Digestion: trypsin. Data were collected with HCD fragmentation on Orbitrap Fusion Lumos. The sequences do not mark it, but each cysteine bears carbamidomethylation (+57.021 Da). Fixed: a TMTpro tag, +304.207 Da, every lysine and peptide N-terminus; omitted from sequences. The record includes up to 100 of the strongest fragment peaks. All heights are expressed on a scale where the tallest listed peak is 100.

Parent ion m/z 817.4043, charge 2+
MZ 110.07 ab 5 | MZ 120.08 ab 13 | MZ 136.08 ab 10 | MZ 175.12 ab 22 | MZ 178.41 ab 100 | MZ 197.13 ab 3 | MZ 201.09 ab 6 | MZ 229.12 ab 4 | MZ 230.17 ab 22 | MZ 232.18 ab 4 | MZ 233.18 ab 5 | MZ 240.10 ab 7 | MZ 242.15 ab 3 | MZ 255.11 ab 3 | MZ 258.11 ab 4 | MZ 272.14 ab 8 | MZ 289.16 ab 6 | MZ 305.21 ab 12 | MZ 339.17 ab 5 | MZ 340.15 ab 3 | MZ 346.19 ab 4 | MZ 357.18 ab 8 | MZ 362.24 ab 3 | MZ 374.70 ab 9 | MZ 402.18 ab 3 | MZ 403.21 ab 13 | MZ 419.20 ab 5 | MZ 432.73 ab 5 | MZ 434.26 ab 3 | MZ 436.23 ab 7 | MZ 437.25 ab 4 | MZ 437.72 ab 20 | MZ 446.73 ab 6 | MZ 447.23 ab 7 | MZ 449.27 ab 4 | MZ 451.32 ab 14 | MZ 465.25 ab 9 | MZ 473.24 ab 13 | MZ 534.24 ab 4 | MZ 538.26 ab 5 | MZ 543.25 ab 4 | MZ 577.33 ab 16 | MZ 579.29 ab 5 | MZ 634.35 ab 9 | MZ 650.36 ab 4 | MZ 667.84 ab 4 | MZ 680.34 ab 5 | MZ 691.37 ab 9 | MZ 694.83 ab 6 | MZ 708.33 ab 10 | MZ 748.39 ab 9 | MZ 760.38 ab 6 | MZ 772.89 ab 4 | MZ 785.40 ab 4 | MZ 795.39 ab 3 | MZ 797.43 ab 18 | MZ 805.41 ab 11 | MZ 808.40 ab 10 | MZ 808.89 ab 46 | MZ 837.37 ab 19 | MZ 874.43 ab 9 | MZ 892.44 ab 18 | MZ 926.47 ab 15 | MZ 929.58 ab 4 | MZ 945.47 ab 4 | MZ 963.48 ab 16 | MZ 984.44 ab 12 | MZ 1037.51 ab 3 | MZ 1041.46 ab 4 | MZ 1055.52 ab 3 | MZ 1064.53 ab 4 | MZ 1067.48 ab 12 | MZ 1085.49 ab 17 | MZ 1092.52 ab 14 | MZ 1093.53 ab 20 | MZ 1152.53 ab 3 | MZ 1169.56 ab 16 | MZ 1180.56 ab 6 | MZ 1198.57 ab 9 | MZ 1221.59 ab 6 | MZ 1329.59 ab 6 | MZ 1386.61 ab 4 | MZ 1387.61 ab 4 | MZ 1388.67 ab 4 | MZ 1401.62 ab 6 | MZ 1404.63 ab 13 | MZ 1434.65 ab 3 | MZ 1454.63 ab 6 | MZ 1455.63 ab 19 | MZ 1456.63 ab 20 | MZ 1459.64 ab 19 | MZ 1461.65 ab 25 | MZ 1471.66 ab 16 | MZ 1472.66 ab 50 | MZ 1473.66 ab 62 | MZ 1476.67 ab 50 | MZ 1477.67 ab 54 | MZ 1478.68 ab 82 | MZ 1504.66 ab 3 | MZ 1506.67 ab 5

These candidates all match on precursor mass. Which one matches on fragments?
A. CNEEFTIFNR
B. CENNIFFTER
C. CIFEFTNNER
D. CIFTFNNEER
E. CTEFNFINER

Chosen: A (CNEEFTIFNR). b and y ions that find a matching peak: 15 for A, 5 for B, 3 for C, 3 for D and 3 for E.

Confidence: 99%
Marked peaks: 175.12 y1, 289.16 y2, 436.23 y3, 650.36 y5, 797.43 y6, 926.47 y7, 1055.52 y8, 1169.56 y9, 465.25 b1, 579.29 b2, 708.33 b3, 837.37 b4, 984.44 b5, 1085.49 b6, 1198.57 b7, 272.14 y2-NH3, 419.20 y3-NH3, 1037.51 y8-H2O, 1152.53 y9-NH3, 1067.48 b6-H2O, 1180.56 b7-H2O, 437.25 a1, 680.34 a3, 808.40 precursor-H2O++, 808.89 precursor-NH3++, 120.08 imm F, 305.21 cleaved tag